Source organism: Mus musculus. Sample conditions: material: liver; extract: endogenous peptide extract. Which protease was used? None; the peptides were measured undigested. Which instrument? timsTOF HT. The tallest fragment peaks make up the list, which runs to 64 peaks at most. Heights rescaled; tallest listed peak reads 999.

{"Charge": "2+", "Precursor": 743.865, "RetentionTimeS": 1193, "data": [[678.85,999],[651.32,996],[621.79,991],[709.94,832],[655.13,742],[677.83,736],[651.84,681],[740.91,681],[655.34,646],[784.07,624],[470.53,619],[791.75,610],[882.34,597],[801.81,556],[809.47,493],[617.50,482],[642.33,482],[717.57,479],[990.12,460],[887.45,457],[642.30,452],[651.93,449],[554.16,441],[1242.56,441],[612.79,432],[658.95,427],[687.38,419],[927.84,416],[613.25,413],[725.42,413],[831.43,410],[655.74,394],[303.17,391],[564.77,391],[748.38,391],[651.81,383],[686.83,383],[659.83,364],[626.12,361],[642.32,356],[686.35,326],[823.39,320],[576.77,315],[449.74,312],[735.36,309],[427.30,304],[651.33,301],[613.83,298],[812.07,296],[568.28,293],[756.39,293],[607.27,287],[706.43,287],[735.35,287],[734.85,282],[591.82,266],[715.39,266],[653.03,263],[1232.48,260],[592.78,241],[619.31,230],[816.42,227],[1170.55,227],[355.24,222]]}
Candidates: {"GGAPDTTARDELGLN": "fairly confident, 90%"}
Modified residues: none
Elemental formula: C60H99N19O25
Theoretical neutral mass: 1485.7059 Da
Share of listed intensity explained: 19%
Backbone bonds with an ion: 6 of 14
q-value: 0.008
Protein: Carbamoyl-phosphate synthase [ammonia], mitochondrial (Cps1, Q8C196)
Residues: 104-118
Organism: Mus musculus
Residues the ladder does not order: P4-T7, R9-L12, G13-L14
Labelled peaks: 303.17 (y3) | 592.78 (b12++) | 612.79 (b13-NH3++) | 642.30 (y6-H2O) | 642.32 (y12-H2O++) | 651.32 (y12++) | 677.83 (b14++) | 686.83 (y13++) | 734.85 (precursor-H2O++) | 735.35 (precursor-NH3++) | 816.42 (y7) | 887.45 (y8)